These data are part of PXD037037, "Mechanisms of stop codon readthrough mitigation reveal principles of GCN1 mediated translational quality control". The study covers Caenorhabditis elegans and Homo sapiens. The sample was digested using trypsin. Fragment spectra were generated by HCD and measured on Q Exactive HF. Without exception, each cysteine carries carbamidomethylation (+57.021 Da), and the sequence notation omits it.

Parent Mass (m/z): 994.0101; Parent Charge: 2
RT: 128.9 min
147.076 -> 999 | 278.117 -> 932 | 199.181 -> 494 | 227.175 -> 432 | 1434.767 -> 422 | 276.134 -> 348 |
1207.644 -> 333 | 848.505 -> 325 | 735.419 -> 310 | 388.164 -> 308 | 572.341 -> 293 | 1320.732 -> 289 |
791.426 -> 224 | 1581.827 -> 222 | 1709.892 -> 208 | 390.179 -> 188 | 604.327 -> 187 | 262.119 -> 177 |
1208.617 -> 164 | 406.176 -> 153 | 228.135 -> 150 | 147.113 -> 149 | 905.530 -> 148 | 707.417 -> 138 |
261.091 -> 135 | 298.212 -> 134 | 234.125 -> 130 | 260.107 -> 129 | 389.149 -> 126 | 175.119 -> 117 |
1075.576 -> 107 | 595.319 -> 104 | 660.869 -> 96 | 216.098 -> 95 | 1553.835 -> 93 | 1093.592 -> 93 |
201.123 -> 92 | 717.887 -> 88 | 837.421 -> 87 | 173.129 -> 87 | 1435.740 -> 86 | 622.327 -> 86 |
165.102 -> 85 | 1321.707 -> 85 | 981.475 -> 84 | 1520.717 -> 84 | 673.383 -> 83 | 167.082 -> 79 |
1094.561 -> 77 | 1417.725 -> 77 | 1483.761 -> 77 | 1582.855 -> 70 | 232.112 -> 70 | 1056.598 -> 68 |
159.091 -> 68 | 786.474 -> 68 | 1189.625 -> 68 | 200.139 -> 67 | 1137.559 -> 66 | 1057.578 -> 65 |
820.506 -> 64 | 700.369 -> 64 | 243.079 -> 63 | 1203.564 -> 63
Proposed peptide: LLATQAHLGSTNLNFQMQ, probability 0.99
Modifications: none; Calculated mass: 1985.9993 Da; Share of listed intensity explained: 78%; Bond coverage: 12 of 17; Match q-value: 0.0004; Source protein: Small ribosomal subunit protein uS2 (rps-0, P46769); Location: 18-35; Protein's organism: Caenorhabditis elegans; Residues the ladder does not order: T4-H7, S10-T11
Fragment matches:
y1 147.076
y2 278.117
y3 406.176
b2 227.175
b3 298.212
b7 735.419
b8 848.505
b9 905.530
b11 1093.592
b12 1207.644
b12^2+ 604.327
b13 1320.732
b13^2+ 660.869
b14 1434.767
b14^2+ 717.887
b15 1581.827
b15^2+ 791.426
b16 1709.892
y2-H2O 260.107
y2-NH3 261.091
y3-H2O 388.164
y3-NH3 389.149
b11-H2O 1075.576
b12-H2O 1189.625
b12-H2O^2+ 595.319
b14-NH3 1417.725
a2 199.181
a7 707.417
a8 820.506
a15 1553.835
int NL-CO 200.139
int TN 216.098
int NL 228.135
int NF-CO 234.125
int NF 262.119
int FQ 276.134
int NFQ 390.179